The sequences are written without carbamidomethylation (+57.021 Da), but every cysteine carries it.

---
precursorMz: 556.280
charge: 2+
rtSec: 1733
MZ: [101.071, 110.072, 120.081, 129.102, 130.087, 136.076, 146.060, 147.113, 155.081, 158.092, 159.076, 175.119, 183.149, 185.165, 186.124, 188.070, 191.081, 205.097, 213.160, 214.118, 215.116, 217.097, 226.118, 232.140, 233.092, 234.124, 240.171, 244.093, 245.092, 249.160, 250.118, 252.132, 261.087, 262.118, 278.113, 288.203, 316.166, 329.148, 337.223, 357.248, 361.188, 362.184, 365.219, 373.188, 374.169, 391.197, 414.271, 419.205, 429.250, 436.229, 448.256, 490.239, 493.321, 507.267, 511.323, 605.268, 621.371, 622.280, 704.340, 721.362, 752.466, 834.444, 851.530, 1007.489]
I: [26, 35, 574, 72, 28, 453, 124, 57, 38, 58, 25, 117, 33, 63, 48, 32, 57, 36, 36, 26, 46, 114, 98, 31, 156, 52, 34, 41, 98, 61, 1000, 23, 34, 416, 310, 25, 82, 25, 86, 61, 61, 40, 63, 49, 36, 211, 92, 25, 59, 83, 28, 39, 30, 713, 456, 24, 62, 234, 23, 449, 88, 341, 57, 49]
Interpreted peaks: 175.119 = y1 +R | 232.140 = y2 +G | 436.229 = y4 +GF | 507.267 = y5 +A | 721.362 = y7 +VD | 361.188 = y7²⁺ | 834.444 = y8 +I | 278.113 = b2 +NY | 391.197 = b3 +I | 158.092 = y1-NH3 | 215.116 = y2-NH3 | 362.184 = y3-NH3 | 419.205 = y4-NH3 | 490.239 = y5-NH3 | 605.268 = y6-NH3 | 704.340 = y7-NH3 | 261.087 = b2-NH3 | 373.188 = b3-H2O | 374.169 = b3-NH3 | 250.118 = a2 | 185.165 = int(IV-CO) | 205.097 = int(GF) | 213.160 = int(IV) | 244.093 = int(DAG) | 262.118 = int(GFG) | 120.081 = Imm-F | 136.076 = Imm-Y
Suggested sequence: NYIVDAGFGR - 0.99
Modified residues: none
Molecular formula: C50H74N14O15
Calculated monoisotopic mass: 1110.5458 Da
Intensity explained: 66%
Backbone bonds with an ion: 6 of 9
Protein: Arylamine N-acetyltransferase 1 (NAT1, P18440)
Protein positions: 118-127
Order taken from the database: N1-Y2, V4-D5, G7-F8

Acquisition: Organism: Homo sapiens. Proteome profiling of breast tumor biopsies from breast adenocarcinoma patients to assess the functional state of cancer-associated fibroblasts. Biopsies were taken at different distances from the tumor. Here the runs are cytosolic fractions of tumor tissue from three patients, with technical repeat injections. Tissue biopsy cytosolic protein fraction, digested, label-free LC-MS/MS on Q Exactive. Recorded for this sample: material: breast tumor biopsy tissue; clinical group: breast adenocarcinoma. Enzyme: trypsin. Which fragmentation method? HCD.